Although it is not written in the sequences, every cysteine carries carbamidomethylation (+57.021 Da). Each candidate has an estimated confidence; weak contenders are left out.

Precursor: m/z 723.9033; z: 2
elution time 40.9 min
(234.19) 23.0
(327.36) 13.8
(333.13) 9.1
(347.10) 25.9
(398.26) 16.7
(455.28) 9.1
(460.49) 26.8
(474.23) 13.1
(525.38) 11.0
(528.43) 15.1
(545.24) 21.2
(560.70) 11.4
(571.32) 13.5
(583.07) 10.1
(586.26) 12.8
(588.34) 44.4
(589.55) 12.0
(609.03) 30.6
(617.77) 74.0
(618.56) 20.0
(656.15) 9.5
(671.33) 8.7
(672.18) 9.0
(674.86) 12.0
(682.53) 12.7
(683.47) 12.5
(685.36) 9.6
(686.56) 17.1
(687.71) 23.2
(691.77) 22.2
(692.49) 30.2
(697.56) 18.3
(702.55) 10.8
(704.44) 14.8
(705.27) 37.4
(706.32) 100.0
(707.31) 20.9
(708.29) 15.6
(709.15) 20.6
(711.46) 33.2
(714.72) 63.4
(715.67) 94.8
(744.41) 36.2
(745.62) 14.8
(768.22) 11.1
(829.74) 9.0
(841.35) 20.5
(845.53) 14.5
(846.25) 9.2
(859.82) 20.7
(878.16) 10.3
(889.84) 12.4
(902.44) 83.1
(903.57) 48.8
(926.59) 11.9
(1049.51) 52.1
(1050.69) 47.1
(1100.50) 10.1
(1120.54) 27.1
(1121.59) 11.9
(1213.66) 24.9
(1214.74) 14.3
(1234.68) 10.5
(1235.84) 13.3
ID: VLNAM(ox)GTGVQLLSK (99%)
Modified residues: oxidation on M5 | Molecular formula: C62H111N17O20S | Theoretical neutral mass: 1445.7912 Da | Intensity explained: 49% | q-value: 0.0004 | Observed mass: 1445.792 Da | Order taken from the database: V1-L2, G8-V9, Q10-L11, S13-K14
Peak annotations: 715.67 [precursor-NH3^2]; 902.44 [y9]; 617.77 [y12^2]; 714.72 [precursor-H2O^2]; 1049.51 [y10]; 903.57 [y9 M+1]; 588.34 [y5]; 744.41 [y7]; 1120.54 [y11]; 347.10 [y3]; 1213.66 [b12]; 234.19 [y2]; 545.24 [b5]; 841.35 [b9-H2O]; 398.26 [b4]; 845.53 [y8]; 1214.74 [b12 M+1]; 571.32 [y5-NH3]; 1121.59 [y11 M+1]; 525.38 [y10^2]; 1234.68 [y12]; 1100.50 [b11]; 685.36 [b7-H2O]

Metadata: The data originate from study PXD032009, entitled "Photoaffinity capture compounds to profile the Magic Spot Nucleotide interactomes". The study covers Escherichia coli and Salmonella enterica subsp. enterica serovar Typhimurium. Digest: trypsin. Fragments were measured at unit resolution, so match them within 0.5 m/z.